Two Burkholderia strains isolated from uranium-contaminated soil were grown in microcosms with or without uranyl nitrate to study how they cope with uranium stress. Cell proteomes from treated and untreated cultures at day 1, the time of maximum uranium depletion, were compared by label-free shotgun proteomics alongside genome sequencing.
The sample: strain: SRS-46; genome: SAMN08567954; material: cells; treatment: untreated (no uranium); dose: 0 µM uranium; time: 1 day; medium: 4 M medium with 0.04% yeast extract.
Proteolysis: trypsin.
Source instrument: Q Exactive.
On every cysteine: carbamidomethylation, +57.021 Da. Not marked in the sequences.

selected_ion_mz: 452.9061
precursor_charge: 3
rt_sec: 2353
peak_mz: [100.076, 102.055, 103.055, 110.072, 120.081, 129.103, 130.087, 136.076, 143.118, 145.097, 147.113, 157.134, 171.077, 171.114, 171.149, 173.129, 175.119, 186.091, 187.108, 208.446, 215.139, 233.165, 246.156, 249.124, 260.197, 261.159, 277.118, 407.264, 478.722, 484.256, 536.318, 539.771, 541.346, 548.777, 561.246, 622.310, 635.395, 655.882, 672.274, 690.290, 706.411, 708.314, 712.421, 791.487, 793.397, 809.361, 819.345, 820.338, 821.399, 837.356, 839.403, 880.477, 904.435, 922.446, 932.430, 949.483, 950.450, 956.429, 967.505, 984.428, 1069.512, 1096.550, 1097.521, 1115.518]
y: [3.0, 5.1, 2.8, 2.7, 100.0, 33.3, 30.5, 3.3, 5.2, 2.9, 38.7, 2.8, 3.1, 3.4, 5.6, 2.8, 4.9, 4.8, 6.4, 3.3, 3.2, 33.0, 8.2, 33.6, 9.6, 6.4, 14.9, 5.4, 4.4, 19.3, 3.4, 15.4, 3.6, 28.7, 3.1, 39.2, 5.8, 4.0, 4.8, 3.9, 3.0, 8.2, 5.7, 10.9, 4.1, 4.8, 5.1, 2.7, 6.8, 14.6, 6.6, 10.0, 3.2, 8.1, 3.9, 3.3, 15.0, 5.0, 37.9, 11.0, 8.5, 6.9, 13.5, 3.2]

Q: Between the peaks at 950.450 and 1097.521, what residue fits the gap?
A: A gap of 147.071 fits phenylalanine (F), residue mass 147.068.

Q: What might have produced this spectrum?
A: IFESGMREFLK
Conf.: firm
Next best: n/a

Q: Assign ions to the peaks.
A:
| m/z | ion |
|---|---|
| 147.113 | y_1 |
| 260.197 | y_2 |
| 407.264 | y_3 |
| 536.318 | y_4 |
| 880.477 | y_7 |
| 967.505 | y_8 |
| 484.256 | y_8^2 |
| 1096.550 | y_9 |
| 548.777 | y_9^2 |
| 622.310 | y_10^2 |
| 261.159 | b_2 |
| 821.399 | b_7 |
| 950.450 | b_8 |
| 1097.521 | b_9 |
| 129.103 | y_1-18 |
| 130.087 | y_1-17 |
| 949.483 | y_8-18 |
| 539.771 | y_9-18^2 |
| 932.430 | b_8-18 |
| 233.165 | a_2 |
| 922.446 | a_8 |
| 1069.512 | a_9 |
| 249.124 | int. FE-28 |
| 277.118 | int. FE |
| 102.055 | imm. E |
| 120.081 | imm. F |

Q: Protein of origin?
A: Tol-Pal system protein TolQ (tolQ, A0AA89CD20, Burkholderia cepacia), residues 85 to 95; it is shared, with other genes numbering 1.

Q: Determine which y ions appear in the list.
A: y1, y2, y3, y4, y7, y8, y9 and y10.

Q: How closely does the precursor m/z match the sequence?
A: That is an error of +4.2 ppm, since the calculated m/z is 452.9042.

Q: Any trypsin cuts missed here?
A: The number of missed sites is 1: after R7.